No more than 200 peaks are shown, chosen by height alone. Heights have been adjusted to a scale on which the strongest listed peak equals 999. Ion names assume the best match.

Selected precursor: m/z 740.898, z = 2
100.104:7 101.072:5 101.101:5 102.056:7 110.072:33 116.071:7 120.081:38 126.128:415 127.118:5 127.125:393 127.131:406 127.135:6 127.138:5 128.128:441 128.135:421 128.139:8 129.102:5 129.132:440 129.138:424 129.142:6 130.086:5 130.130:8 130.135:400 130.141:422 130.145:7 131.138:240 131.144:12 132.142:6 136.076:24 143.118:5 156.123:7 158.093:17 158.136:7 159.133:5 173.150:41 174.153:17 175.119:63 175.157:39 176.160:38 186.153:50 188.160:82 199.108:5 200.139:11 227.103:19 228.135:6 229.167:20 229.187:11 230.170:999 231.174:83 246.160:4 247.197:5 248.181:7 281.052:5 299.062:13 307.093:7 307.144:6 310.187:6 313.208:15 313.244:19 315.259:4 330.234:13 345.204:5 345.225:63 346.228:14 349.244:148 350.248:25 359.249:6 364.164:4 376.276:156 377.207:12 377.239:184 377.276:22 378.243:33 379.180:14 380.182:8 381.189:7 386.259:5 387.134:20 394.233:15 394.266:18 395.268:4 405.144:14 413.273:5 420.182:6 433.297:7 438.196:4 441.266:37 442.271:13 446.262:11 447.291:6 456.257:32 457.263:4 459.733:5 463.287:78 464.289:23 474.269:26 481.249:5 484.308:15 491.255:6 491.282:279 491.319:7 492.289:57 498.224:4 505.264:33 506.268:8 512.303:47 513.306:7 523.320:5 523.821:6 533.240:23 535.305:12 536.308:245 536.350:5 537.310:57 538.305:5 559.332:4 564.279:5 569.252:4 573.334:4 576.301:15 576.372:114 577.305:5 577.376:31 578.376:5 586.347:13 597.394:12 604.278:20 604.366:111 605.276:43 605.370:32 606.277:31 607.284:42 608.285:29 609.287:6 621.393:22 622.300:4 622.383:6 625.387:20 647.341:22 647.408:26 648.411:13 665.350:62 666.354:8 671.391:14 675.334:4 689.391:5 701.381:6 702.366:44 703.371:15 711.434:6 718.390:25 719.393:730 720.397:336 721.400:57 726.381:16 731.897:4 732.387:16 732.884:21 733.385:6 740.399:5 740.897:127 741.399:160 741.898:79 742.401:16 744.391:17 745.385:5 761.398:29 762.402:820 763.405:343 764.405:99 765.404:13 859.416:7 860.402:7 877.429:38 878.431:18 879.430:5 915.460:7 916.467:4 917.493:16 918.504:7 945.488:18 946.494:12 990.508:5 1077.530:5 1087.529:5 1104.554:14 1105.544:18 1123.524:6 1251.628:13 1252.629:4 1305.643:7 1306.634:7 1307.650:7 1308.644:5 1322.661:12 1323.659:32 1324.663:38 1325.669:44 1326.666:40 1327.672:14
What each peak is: 102.056 (imm(E)), 120.081 (imm(F)), 126.128 (reporter ion), 127.118 (reporter ion), 127.125 (reporter ion), 127.131 (reporter ion), 127.135 (reporter ion), 127.138 (reporter ion), 128.128 (reporter ion), 128.135 (reporter ion), 128.139 (reporter ion), 129.132 (reporter ion), 129.138 (reporter ion), 129.142 (reporter ion), 130.130 (reporter ion), 130.135 (reporter ion), 130.141 (reporter ion), 130.145 (reporter ion), 131.138 (reporter ion), 131.144 (reporter ion), 132.142 (reporter ion isotope), 199.108 (int. PE-CO), 200.139 (int. NL-CO), 227.103 (int. PE), 228.135 (int. NL), 230.170 (whole tag), 231.174 (whole tag isotope), 349.244 (a1), 350.248 (a1 isotope), 359.249 (y1-NH3), 376.276 (y1), 377.239 (b1), 377.276 (y1 isotope), 378.243 (b1 isotope), 387.134 (int. PEC[Carbamidomethyl]), 463.287 (a2), 464.289 (a2 isotope), 491.282 (b2), 492.289 (b2 isotope), 536.308 (y2), 537.310 (y2 isotope), 576.372 (a3), 577.376 (a3 isotope), 578.376 (a3 2nd isotope), 604.366 (b3), 605.370 (b3 isotope), 647.341 (y3-H2O), 665.350 (y3), 666.354 (y3 isotope), 701.381 (b4-H2O), 702.366 (b4-NH3), 703.371 (b4-NH3 isotope), 719.393 (b4), 720.397 (b4 isotope), 721.400 (b4 2nd isotope), 731.897 (parent-H2O^2), 732.387 (parent-NH3^2), 732.884 (parent-NH3^2 isotope), 733.385 (parent-NH3^2 2nd isotope), 740.897 (parent^2), 741.399 (parent^2 isotope), 741.898 (parent^2 2nd isotope), 742.401 (parent^2 3rd isotope), 744.391 (y4-H2O), 762.402 (y4), 763.405 (y4 isotope), 764.405 (y4 2nd isotope), 765.404 (y4 3rd isotope), 859.416 (y5-H2O), 860.402 (y5-NH3), 877.429 (y5), 878.431 (y5 isotope), 879.430 (y5 2nd isotope), 917.493 (a6), 918.504 (a6 isotope), 945.488 (b6), 946.494 (b6 isotope), 990.508 (y6), 1104.554 (y7)
Candidate: [TMT6plex]-FNLDPEC[Carbamidomethyl]K[TMT6plex]
Confidence: confident
Modifications: a TMT 6/10/11-plex tag on the N-terminus, carbamidomethylation on C7 and a TMT 6/10/11-plex tag on K8; Formula: C60[13C]8H107N13[15N]2O19S; Calculated monoisotopic mass: 1479.7797 Da; Intensity explained: 84%

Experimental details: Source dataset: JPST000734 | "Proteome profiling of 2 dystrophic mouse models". In terms of species, the sample is from Mus musculus. The protein sample was treated with trypsin for digestion. Tandem mass spectra were obtained on Q Exactive by means of HCD fragmentation.